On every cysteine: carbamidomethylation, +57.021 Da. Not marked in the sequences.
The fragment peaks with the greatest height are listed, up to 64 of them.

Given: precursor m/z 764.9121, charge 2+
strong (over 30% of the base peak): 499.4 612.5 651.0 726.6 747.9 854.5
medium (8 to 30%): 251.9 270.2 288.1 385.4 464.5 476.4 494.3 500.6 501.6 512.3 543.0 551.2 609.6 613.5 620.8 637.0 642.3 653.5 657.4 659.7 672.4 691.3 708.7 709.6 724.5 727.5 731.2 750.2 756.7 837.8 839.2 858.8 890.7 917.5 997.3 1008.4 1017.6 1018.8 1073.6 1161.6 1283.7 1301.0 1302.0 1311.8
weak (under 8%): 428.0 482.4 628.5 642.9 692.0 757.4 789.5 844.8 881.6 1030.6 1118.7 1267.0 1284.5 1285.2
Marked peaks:
* 385.4 = y3
* 428.0 = y7 2+
* 482.4 = y4-NH3
* 494.3 = b5-H2O
* 499.4 = y4
* 512.3 = b5
* 612.5 = y5
* 613.5 = y5 isotope
* 651.0 = b11 2+
* 657.4 = b6-H2O
* 726.6 = y6
* 727.5 = y6 isotope
* 854.5 = y7
* 917.5 = b8
* 1017.6 = y8
* 1030.6 = b9
* 1118.7 = y9
* 1283.7 = b11-NH3
Rank 1: [Gln->pyro-Glu]-QLGETYKNINRPL
P(correct): 0.99
Molecular formula: C68H109N19O21
Monoisotopic mass: 1527.8045 Da
Error: +3.3 ppm
Matched intensity: 46%
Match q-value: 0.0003
Protein: DUF1311 domain-containing protein (HB770_09685, A0A2L1CXT9)
Observed mass: 1527.810 Da

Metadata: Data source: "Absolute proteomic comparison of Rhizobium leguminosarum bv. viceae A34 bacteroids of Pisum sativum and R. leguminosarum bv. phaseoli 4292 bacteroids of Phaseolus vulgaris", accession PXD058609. Conditions of this sample: material: root nodule bacteroids. Digestion: trypsin. For these measurements the instrument was LTQ Orbitrap and fragmentation was done by CID. Fragment masses are of low resolution, good to about 0.5 m/z.